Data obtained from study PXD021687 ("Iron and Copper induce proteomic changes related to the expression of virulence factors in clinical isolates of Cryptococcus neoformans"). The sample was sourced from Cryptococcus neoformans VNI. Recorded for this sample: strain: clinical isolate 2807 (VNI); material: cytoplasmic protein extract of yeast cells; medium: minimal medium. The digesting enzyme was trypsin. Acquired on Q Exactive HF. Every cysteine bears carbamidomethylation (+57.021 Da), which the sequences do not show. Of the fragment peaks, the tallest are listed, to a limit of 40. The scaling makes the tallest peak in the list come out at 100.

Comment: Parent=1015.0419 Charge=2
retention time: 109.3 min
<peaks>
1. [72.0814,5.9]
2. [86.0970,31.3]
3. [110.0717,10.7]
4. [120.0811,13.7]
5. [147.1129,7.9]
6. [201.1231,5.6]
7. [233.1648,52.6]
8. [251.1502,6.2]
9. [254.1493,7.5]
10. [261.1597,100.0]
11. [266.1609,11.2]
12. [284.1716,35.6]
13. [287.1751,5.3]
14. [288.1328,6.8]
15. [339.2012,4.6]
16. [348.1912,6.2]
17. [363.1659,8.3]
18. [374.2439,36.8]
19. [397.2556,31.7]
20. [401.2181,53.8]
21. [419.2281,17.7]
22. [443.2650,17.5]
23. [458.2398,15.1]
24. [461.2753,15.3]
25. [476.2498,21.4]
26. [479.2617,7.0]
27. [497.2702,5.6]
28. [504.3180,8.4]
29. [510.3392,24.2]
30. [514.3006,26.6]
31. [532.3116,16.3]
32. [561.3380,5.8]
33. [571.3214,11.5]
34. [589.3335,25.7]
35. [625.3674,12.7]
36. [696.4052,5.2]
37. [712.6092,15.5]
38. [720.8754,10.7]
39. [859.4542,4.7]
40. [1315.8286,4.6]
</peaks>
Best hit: FIISAGPLAGQDYADILHK, probability 99%
Backbone bonds with an ion: 11 of 18
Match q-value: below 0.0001
Species: Cryptococcus neoformans
Observed mass: 2028.069 Da
Order taken from the database: F1-I2, P7-Y13
Peak annotations:
86.0970: imm(L/I)
110.0717: imm(H)
120.0811: imm(F)
147.1129: y1
201.1231: internal IS
233.1648: a2
251.1502: internal LH
261.1597: b2
266.1609: y2-H2O
284.1716: y2
339.2012: internal AGPL
374.2439: b3
397.2556: y3
443.2650: b4-H2O
461.2753: b4
479.2617: internal DILH
504.3180: a5
510.3392: y4
514.3006: b5-H2O
532.3116: b5
561.3380: a6
571.3214: b6-H2O
589.3335: b6
625.3674: y5
696.4052: y6
720.8754: y13++